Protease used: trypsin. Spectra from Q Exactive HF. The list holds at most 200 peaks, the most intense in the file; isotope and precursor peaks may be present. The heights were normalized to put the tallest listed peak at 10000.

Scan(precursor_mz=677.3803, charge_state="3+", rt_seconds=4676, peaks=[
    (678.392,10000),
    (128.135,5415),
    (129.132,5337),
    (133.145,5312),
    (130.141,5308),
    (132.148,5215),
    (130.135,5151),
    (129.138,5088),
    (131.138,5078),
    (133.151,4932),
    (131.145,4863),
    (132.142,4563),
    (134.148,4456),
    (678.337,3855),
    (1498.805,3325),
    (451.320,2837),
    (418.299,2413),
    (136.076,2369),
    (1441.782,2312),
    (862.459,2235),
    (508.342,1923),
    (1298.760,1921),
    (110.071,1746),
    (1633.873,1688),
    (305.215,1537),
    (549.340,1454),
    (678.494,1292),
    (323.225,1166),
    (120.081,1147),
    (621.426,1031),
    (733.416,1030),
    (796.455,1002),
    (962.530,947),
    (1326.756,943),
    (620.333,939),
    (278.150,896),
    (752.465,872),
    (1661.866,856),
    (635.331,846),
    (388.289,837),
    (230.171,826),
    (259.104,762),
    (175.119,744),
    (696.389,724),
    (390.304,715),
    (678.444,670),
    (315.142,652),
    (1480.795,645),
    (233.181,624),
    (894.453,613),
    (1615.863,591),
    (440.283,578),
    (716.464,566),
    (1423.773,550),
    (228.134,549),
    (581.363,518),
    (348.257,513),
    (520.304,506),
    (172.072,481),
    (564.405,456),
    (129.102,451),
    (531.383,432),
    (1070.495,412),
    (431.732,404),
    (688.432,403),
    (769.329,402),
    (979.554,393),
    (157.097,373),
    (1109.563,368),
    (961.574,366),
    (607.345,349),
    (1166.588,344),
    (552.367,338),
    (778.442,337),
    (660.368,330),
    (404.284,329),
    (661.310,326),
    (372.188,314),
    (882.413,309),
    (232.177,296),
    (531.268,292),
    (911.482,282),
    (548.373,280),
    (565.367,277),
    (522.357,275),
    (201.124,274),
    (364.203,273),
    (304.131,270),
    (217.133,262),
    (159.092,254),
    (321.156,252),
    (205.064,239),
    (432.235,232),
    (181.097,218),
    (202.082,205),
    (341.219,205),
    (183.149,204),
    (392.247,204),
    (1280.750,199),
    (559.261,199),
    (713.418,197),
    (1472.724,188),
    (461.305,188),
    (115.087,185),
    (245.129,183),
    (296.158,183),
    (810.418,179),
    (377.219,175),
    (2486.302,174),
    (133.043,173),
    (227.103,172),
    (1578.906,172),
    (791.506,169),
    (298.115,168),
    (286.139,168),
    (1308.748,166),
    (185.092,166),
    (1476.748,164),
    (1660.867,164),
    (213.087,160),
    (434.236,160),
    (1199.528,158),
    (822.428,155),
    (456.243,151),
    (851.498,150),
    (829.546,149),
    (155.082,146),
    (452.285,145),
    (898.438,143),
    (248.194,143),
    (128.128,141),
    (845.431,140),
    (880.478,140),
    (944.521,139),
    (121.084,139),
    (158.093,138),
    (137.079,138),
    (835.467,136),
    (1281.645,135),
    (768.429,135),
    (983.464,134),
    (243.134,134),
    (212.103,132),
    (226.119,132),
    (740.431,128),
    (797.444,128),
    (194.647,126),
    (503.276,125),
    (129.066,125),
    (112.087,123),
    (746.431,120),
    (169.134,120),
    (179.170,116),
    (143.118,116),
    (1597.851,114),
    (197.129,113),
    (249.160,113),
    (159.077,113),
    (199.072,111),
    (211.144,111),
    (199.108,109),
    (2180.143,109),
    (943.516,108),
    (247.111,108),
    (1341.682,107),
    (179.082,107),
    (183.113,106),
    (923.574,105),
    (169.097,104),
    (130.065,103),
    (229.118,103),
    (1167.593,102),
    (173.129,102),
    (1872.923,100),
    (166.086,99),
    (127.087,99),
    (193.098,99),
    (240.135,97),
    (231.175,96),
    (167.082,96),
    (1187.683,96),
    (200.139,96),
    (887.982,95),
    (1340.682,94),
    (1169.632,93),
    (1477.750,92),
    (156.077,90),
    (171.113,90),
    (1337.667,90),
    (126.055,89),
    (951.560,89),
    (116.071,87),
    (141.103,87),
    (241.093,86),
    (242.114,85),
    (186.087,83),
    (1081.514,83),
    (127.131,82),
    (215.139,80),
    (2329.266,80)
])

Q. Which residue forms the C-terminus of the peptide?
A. Residue: lysine (K).

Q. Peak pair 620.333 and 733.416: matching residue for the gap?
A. The residue mass of leucine or isoleucine (L/I) is 113.084, which matches the gap of 113.083.

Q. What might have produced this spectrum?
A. (+304.21)-SGGNLEVM(+15.99)GLMLGK(+304.21)
How sure: 0.98
Not ruled out: none

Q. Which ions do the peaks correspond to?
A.
  451.320 y1+
  508.342 y2+
  621.426 y3+
  752.465 y4+
  392.247 b1+
  620.333 b4+
  733.416 b5+
  862.459 b6+
  845.431 b6-NH3+
  943.516 b7-H2O+
  305.215 cleaved tag
  127.131 reporter
  128.128 reporter
  128.135 reporter
  129.132 reporter
  129.138 reporter
  130.135 reporter
  130.141 reporter
  131.138 reporter
  131.145 reporter
  132.142 reporter
  132.148 reporter
  133.145 reporter
  133.151 reporter
  134.148 reporter